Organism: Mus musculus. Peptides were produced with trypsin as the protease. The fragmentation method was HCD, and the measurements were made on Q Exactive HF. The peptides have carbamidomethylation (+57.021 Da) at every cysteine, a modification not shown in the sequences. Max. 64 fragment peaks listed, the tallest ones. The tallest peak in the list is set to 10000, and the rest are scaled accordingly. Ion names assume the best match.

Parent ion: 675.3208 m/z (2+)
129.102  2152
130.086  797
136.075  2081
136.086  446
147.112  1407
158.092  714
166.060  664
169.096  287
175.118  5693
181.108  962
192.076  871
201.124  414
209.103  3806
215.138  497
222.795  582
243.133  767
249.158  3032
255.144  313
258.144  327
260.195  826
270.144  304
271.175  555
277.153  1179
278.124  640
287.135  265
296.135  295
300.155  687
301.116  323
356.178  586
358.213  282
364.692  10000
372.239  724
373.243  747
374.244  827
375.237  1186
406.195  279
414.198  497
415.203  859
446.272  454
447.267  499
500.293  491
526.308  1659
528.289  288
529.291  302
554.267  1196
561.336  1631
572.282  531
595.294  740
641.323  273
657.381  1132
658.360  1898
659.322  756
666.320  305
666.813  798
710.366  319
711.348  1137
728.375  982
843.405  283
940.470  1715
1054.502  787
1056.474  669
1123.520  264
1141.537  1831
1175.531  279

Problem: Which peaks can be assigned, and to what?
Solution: 158.092 = y1-NH3, 175.118 = y1, 181.108 = a2, 209.103 = b2, 271.175 = y2-NH3, 278.124 = b3-H2O, 296.135 = b3, 526.308 = y4, 666.320 = prec-H2O++, 666.813 = prec-NH3++, 843.405 = y7, 940.470 = y8, 1054.502 = y9, 1123.520 = y10-H2O, 1141.537 = y10, 1175.531 = b11

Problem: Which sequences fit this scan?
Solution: AHSNPMADHTLR
How sure: secure

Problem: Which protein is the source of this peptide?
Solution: tRNA (guanine-N(7)-)-methyltransferase (Mettl1, Q9Z120), residues 19 to 30.